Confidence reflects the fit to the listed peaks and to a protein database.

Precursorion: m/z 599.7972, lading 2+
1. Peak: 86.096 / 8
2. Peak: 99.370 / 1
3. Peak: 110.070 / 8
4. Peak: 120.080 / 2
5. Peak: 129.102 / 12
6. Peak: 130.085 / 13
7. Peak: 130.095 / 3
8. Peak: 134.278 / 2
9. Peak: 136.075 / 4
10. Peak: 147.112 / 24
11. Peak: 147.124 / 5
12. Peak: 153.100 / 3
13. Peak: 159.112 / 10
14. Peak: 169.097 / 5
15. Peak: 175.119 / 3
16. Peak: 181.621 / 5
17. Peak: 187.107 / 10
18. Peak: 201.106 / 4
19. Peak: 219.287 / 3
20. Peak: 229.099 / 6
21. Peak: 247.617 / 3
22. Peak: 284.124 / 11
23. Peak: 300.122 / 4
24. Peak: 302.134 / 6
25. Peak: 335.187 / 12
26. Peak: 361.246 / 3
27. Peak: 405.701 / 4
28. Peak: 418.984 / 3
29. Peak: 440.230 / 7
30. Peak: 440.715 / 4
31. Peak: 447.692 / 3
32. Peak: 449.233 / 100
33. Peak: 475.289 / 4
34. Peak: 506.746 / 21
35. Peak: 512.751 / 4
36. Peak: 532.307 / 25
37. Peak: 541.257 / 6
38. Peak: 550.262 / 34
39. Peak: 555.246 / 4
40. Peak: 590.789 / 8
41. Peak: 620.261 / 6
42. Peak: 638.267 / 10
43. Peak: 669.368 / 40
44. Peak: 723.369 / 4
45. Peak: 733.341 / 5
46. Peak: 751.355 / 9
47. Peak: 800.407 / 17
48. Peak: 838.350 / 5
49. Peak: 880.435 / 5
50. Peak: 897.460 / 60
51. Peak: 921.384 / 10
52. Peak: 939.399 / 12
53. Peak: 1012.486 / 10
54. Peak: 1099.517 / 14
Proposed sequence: VSDPMHGNTIK - secure, 99%
Modified residues: none | Chemical formula: C50H83N15O17S | Calculated monoisotopic mass: 1197.5812 Da | Intensity explained: 87% | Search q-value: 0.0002 | Measured neutral mass: 1197.580 Da
Ions assigned: 449.23: y8^2; 897.46: y8; 669.37: y6; 550.26: y10^2; 532.31: y5; 147.11: y1; 506.75: y9^2; 800.41: y7; 1099.52: y10; 130.09: y1-NH3; 335.19: y6^2; 129.10: y1-H2O; 939.40: b9; 284.12: b3-H2O; 1012.49: y9; 921.38: b9-H2O; 187.11: b2; 159.11: a2; 638.27: PMHGNT internal; 590.79: parent-H2O^2; 86.10: immonium L/I; 110.07: immonium H; 440.23: y8-H2O^2; 302.13: b3; 229.10: PM internal; 541.26: y10-H2O^2; 169.10: b2-H2O; 880.44: y8-NH3; 838.35: b8; 440.72: y8-NH3^2; 475.29: y4; 201.11: PM-CO internal; 361.25: y3

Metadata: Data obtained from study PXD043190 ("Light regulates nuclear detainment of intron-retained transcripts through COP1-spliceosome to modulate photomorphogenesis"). Sample from Arabidopsis thaliana. Sample details: genotype: DCS2 overexpression (YFP tag); treatment: immunoprecipitation bait DCS2 (YFP tag). enzyme=trypsin. Instrument and fragmentation method: Orbitrap Fusion, HCD.